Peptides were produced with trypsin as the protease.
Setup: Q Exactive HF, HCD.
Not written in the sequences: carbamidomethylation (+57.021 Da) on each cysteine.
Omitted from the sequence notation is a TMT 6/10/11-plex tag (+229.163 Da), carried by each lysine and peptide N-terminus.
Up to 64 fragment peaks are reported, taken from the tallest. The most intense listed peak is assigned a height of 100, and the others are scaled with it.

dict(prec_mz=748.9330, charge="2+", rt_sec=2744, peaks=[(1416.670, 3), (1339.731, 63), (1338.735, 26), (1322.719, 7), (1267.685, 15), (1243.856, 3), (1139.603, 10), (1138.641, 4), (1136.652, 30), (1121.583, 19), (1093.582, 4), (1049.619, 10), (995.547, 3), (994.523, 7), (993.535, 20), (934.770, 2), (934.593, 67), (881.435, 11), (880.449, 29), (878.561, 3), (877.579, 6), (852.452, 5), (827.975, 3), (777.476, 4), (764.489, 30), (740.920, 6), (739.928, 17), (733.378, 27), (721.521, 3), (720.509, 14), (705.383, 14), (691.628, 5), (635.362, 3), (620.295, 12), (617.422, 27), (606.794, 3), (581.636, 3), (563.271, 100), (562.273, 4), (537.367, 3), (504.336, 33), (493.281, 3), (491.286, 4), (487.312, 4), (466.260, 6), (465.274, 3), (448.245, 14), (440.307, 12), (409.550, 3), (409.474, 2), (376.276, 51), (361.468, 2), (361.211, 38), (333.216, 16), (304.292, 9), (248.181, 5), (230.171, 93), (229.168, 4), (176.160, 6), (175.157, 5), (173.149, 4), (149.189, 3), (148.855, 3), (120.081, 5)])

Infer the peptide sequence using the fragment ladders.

Precursor at m/z 748.9330 and 2+, hence neutral mass 1495.851 Da.

From a start of water plus a proton (19.018), the y ions read from the C-terminal end:
y1 376.276: +357.258 = K(+229.16)
y2 504.336: +128.060 = Q
y3 617.422: +113.086 = L/I
y4 764.489: +147.067 = F
y5 877.579: +113.090 = L/I
y6 934.593: +57.014 = G
y7 1049.619: +115.026 = D
y8 1136.652: +87.033 = S
The gap from the last y ion to the whole peptide (MH+) is 360.21, which corresponds to M with the terminal +229.16

b series, read from the N-terminus, starting from a proton (1.007):
b1 361.211: +360.204 = M with the terminal +229.16
b2 448.245: +87.034 = S
b3 563.271: +115.026 = D
b4 620.295: +57.024 = G
b5 733.378: +113.083 = L/I
b6 880.449: +147.071 = F
b7 993.535: +113.086 = L/I
b8 1121.583: +128.048 = Q
MH+ minus water minus the last b ion: 357.27 = K(+229.16)

So the match is MSDGLFLQK, and its mass works out to 1495.847 Da. The masses do not tell L from I, so that choice is not read from the ladders.

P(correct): 99%
Peak assignments:
120.081: imm(F)
230.171: tag ion
333.216: a1
361.211: b1
376.276: y1
448.245: b2
487.312: y2-NH3
504.336: y2
563.271: b3
617.422: y3
620.295: b4
705.383: a5
733.378: b5
739.928: prec-H2O++
764.489: y4
852.452: a6
877.579: y5
880.449: b6
934.593: y6
993.535: b7
1049.619: y7
1121.583: b8
1136.652: y8